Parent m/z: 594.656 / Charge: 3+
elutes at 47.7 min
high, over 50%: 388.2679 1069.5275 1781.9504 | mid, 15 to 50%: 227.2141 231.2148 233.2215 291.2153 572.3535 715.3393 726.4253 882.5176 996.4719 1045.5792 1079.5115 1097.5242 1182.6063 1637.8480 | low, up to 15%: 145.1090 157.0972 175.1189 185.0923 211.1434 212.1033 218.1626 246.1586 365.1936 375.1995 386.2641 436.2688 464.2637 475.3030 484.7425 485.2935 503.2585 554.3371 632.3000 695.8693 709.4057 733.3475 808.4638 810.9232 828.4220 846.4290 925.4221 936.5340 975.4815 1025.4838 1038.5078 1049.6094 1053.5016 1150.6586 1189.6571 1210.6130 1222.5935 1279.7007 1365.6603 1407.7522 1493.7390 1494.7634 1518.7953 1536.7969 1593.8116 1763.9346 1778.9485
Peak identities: no ion series assigned
Call: no reliable match
Observed mass: 1780.946 Da

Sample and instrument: Species sampled: Neisseria gonorrhoeae. Cells grown 20 h on GC agar, lysed in urea/SDS with sonication, reduced, alkylated, acetone-precipitated, trypsin-digested, iTRAQ 4plex labelled and pooled; high-pH RP fractionation into 12 fractions; nano-LC C18 on Q Exactive. Conditions of this sample: material: cells; medium: GC agar; time: 20 h growth; extract: whole-cell lysate, tryptic peptides; itraq channels: reference strain ATCC 49226 (114) and three cephalosporin-resistant clinical isolates (115, 116, 117). The protein sample was treated with trypsin for digestion. MS used: Q Exactive.